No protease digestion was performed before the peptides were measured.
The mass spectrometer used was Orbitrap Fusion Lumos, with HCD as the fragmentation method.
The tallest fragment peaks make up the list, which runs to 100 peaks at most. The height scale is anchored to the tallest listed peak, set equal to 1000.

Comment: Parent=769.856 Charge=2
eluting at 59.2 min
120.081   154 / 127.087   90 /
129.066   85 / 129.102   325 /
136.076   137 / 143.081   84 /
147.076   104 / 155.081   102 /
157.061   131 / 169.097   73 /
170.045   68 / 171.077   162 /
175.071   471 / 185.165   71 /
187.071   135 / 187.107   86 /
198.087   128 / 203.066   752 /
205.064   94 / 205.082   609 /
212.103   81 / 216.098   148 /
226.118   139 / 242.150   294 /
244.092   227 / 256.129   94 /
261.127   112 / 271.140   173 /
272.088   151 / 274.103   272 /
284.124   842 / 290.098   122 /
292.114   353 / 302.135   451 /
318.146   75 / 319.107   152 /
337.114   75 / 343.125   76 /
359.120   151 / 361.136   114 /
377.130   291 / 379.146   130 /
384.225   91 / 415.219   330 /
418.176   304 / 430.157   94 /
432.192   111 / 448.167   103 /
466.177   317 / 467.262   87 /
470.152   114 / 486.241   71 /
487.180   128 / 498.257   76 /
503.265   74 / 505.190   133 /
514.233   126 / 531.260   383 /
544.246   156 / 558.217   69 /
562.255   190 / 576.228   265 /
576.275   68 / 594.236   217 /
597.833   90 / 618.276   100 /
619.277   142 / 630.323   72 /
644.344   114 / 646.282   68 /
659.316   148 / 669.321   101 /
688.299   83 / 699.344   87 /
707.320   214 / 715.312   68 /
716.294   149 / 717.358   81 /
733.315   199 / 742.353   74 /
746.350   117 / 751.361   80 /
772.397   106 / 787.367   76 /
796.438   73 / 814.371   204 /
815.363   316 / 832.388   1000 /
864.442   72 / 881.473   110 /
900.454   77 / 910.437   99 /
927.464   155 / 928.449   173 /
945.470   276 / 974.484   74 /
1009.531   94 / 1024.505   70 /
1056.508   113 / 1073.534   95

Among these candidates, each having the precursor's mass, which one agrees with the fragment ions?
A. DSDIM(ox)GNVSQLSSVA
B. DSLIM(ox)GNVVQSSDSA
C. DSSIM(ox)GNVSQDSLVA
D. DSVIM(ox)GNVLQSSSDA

D = DSVIM(ox)GNVLQSSSDA. Series b and y, matched ions: 1 for A, 8 for B, 2 for C and 15 for D.

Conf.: 0.99
Identified fragments: 169.097: int. SV-H2O | 175.071: a2 | 187.071: y2-H2O | 187.107: int. SV | 198.087: int. QS-H2O | 203.066: b2 | 205.064: int. M(ox)G | 205.082: y2 | 216.098: int. QS | 242.150: int. LQ | 261.127: int. IM(ox) | 271.140: int. GNV | 272.088: int. SSD-H2O | 274.103: y3-H2O | 284.124: b3-H2O | 290.098: int. SSD | 292.114: y3 | 302.135: b3 | 318.146: int. IM(ox)G | 319.107: int. M(ox)GN | 361.136: y4-H2O | 377.130: int. SSSD | 379.146: y4 | 384.225: int. GNVL | 415.219: b4 | 418.176: int. M(ox)GNV | 432.192: int. IM(ox)GN | 448.167: y5-H2O | 466.177: y5 | 498.257: b5-CH4SO | 544.246: b5-H2O | 562.255: b5 | 576.228: y6-H2O | 594.236: y6 | 619.277: b6 | 669.321: b7-CH4SO | 707.320: y7 | 715.312: b7-H2O | 716.294: b7-NH3 | 733.315: b7 | 814.371: b8-H2O | 815.363: b8-NH3 | 832.388: b8 | 881.473: b9-CH4SO | 927.464: b9-H2O | 928.449: b9-NH3 | 945.470: b9 | 1009.531: b10-CH4SO | 1056.508: b10-NH3 | 1073.534: b10